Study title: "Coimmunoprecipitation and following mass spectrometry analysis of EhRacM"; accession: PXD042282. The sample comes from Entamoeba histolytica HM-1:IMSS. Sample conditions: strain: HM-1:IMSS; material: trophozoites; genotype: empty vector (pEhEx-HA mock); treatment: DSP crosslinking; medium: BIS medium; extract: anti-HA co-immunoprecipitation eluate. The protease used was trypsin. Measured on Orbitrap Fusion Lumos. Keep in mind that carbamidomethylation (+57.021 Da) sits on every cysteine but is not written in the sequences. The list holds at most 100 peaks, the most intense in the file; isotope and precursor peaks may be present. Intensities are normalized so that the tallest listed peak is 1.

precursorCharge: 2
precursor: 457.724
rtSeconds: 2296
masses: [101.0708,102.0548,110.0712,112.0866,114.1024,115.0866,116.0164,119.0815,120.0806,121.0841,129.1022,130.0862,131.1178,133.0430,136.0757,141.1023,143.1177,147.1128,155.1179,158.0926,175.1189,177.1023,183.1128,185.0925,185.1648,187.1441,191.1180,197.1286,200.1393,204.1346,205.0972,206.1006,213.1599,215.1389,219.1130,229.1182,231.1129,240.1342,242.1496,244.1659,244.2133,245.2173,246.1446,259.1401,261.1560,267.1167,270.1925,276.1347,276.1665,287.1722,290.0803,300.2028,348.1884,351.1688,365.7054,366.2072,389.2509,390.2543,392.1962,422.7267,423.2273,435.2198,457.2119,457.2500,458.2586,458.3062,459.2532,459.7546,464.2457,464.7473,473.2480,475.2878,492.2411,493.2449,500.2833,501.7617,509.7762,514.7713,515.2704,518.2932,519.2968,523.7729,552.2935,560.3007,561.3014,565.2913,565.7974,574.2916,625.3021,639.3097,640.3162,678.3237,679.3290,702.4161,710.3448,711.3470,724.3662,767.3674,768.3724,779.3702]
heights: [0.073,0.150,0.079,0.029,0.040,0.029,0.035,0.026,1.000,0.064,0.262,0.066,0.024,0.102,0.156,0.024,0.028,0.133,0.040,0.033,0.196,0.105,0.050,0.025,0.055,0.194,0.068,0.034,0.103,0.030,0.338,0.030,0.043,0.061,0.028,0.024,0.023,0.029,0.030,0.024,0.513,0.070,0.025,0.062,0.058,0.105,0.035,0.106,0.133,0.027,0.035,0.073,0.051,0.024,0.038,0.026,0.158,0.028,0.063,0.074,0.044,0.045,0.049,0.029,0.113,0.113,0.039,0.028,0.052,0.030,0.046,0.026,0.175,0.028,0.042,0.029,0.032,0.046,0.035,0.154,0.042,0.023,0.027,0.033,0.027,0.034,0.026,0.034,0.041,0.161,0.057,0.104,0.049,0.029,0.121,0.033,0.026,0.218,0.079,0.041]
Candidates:
  FGAFGSSNK	0.99
Modified residues: none
Formula: C41H59N11O13
Monoisotopic mass: 913.4294 Da
Intensity explained: 39%
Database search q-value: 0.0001
Species: Entamoeba histolytica
Observed mass: 913.433 Da
Order not shown by the fragments: none
Fragment assignments: y1 (147.1128), y2 (261.1560), y3 (348.1884), y4 (435.2198), y5 (492.2411), y6 (639.3097), y7 (710.3448), y8 (767.3674), b2 (205.0972), b3 (276.1347), y1-H2O (129.1022), y1-NH3 (130.0862), a2 (177.1023), Imm-F (120.0806), Imm-F isotope (121.0841), b2 isotope (206.1006), y5 isotope (493.2449), y6 isotope (640.3162), y7 isotope (711.3470), y8 isotope (768.3724)